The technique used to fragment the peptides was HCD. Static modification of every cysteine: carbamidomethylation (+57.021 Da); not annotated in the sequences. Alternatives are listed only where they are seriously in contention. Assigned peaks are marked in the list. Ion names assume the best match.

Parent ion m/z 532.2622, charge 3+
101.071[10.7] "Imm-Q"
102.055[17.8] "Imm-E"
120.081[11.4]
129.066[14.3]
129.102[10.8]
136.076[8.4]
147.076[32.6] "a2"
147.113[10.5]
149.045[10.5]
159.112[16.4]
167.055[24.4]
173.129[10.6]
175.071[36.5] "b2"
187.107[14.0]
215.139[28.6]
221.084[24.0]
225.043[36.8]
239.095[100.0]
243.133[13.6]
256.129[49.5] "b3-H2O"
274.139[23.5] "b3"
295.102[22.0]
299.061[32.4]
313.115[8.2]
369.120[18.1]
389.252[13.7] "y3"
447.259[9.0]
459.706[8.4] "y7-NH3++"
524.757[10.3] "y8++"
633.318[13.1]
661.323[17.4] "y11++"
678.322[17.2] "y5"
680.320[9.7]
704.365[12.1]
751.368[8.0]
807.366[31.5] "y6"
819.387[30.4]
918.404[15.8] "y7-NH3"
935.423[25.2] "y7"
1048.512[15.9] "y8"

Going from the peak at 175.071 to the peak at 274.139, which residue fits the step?
The gap equals 99.068 and corresponds to valine (V), which has a residue mass of 99.068.

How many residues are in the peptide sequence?
Length: 14 residues.

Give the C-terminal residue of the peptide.
The residue is asparagine (N).

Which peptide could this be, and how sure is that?
SSVSSVLQECEKKN
Estimated confidence: near certain, 99%
Could also be: none found